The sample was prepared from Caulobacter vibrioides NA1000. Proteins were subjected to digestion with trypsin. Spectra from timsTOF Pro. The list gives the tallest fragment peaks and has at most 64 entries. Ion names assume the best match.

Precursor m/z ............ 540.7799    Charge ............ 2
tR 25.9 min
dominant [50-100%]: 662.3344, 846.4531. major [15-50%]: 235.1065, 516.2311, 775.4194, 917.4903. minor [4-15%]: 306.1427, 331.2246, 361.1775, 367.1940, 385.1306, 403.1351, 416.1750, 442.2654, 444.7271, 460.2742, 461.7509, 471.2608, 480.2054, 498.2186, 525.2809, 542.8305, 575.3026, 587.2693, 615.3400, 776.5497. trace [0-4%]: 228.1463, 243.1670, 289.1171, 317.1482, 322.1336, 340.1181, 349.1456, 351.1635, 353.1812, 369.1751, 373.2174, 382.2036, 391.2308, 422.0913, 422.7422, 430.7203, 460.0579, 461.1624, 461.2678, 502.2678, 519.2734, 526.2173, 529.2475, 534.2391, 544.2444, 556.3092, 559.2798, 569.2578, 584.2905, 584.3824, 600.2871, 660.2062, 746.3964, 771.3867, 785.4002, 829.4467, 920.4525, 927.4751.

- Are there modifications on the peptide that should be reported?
  No reportable modification.

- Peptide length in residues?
  Its length is 10 residues.

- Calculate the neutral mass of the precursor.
  1079.545 Da = 2 × (m/z − 1.00728).

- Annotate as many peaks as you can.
  y4 = 460.2742; y5 = 575.3026; y6 = 662.3344; y7 = 775.4194; y8 = 846.4531; y9 = 917.4903; b2 = 235.1065; b3 = 306.1427; y2-NH3 = 243.1670; y4-H2O = 442.2654

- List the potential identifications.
  YAALSDEALK [very high, 99%]

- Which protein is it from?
  Protein translocase subunit SecA (secA, B8H392), residues 34 to 43.